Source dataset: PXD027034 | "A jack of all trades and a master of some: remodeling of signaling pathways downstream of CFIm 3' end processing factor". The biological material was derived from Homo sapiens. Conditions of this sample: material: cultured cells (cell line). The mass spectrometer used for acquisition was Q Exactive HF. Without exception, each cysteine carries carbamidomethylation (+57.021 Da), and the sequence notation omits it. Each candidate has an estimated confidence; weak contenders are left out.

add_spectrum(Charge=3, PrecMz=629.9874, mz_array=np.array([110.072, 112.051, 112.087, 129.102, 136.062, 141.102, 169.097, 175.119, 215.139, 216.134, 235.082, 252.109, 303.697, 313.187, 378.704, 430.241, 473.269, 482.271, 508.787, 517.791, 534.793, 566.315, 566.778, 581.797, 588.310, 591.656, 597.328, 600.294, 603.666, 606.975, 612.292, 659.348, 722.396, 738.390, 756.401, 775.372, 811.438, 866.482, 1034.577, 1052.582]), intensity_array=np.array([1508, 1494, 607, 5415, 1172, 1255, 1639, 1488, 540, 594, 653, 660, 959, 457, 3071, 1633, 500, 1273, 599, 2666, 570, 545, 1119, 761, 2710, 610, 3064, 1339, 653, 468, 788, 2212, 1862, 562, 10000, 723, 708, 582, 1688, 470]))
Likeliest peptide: no peptide assigned